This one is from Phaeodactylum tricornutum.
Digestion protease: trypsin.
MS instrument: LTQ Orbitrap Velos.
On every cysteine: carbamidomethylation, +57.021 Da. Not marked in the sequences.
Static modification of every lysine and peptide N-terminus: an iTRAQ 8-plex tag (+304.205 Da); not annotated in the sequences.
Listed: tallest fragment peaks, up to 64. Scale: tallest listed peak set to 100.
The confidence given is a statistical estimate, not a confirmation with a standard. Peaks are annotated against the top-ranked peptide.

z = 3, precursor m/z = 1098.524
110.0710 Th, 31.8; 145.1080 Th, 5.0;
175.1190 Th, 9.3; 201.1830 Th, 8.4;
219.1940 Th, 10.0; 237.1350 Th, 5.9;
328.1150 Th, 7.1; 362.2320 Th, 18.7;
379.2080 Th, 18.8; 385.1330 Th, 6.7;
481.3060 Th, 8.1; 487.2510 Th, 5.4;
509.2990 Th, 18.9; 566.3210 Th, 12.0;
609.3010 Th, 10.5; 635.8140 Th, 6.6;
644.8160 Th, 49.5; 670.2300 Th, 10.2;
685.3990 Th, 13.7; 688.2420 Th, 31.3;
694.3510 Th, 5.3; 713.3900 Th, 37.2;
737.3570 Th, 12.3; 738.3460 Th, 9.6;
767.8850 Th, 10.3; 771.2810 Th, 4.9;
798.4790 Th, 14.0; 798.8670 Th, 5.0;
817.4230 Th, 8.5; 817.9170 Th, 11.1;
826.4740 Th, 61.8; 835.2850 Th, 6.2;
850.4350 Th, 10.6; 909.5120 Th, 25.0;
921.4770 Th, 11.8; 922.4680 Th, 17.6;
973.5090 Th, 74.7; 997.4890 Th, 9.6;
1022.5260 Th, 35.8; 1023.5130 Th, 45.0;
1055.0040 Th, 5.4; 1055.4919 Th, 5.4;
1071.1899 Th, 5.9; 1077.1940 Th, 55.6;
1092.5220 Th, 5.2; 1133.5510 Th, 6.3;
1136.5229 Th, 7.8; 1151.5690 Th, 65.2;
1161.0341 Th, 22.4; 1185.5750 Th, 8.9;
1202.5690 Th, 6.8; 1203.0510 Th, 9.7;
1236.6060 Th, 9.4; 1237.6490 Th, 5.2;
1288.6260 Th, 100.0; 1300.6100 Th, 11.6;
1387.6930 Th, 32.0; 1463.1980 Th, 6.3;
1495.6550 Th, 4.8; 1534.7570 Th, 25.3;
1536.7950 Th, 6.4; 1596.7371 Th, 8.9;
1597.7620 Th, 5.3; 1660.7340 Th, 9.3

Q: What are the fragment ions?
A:
110.0710 → immonium H
175.1190 → y1
237.1350 → internal-VH
328.1150 → internal-PDD
362.2320 → b1
379.2080 → y3
385.1330 → internal-PDDG
481.3060 → a2
509.2990 → b2
566.3210 → b3
609.3010 → y5
635.8140 → y11-H2O²⁺
644.8160 → y11²⁺
685.3990 → a4
694.3510 → y12²⁺
713.3900 → b4
737.3570 → y6
767.8850 → y13²⁺
798.4790 → a5
817.4230 → y14²⁺
826.4740 → b5
850.4350 → y7
909.5120 → b6-CH4SO
921.4770 → y8
973.5090 → b6
997.4890 → y18²⁺
1022.5260 → y9
1055.0040 → y19²⁺
1077.1940 → precursor-CH4SO³⁺
1092.5220 → precursor-H2O³⁺
1133.5510 → y10-H2O
1136.5229 → b18²⁺
1151.5690 → y10
1161.0341 → y21²⁺
1185.5750 → b8
1288.6260 → y11
1300.6100 → b9
1387.6930 → y12
1534.7570 → y13
1596.7371 → b13-CH4SO
1660.7340 → b13

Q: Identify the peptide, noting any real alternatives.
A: GFGFIM[Oxidation]PDDGSTDVFVHQ[Deamidated]TAIQTEGFR
Chance of being right: 0.98